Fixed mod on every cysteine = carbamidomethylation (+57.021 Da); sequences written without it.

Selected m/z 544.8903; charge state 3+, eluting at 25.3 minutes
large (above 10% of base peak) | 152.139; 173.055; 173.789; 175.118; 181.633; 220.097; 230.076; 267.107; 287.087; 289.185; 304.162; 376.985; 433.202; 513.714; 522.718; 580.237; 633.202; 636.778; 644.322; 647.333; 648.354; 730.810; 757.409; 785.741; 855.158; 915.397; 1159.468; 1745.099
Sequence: DGGMLDEMNHEDAAK
Confidence in the match: firm
Lower-ranked matches: none
Monoisotopic mass: 1631.6556 Da | Explained intensity: 55% | Backbone bonds with an ion: 7 of 14 | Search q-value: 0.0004 | From protein: Signal recognition particle receptor subunit alpha homolog (SRP101, P32916) | Position in protein: 213-227
Explained peaks: 173.055 = b2 | 230.076 = b3 | 267.107 = int HE | 289.185 = y3 | 513.714 = y9-H2O++ | 522.718 = y9++ | 580.237 = y10++ | 636.778 = y11++ | 730.810 = y13++ | 915.397 = y8 | 1159.468 = y10

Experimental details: Sample: Saccharomyces cerevisiae. The sample: strain: BY4741; material: isolated vacuoles; genotype: vps35 deletion; time: stationary phase. Enzyme used for proteolysis: trypsin. Mass spectrometer: Orbitrap Eclipse. Fragmentation method: HCD.